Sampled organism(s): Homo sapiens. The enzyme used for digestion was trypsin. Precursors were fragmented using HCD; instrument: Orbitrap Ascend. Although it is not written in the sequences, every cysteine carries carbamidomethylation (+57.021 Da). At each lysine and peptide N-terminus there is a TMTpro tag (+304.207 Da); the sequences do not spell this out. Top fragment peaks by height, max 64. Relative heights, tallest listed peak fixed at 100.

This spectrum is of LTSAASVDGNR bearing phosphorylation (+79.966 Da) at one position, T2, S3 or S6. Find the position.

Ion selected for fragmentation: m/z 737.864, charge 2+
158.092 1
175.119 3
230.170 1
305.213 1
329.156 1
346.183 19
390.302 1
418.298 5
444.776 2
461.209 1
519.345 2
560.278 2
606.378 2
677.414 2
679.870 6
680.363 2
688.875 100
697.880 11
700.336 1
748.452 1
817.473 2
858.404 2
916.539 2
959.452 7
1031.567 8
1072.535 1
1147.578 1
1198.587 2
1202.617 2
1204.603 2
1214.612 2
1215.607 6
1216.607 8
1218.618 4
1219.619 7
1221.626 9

Localized to S6: LTSAAS[+79.9663]VDGNR. The fragment evidence, b3 at 606.378, b4 at 677.414 and b5 at 748.452, agrees with S6 but not with S3. The evidence from b2 at 519.345, b3 at 606.378 and b4 at 677.414 fits S6 and not T2.

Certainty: almost certain, 99%
Fragment ions: 158.092 y1-NH3, 175.119 y1, 305.213 whole tag, 329.156 y3-NH3, 346.183 y3, 390.302 a1, 418.298 b1, 461.209 y4, 519.345 b2, 560.278 y5, 606.378 b3, 677.414 b4, 688.875 precursor-H3PO4²⁺, 700.336 y7-H3PO4, 748.452 b5, 817.473 b6-H3PO4, 858.404 y9-H3PO4, 916.539 b7-H3PO4, 959.452 y10-H3PO4, 1031.567 b8-H3PO4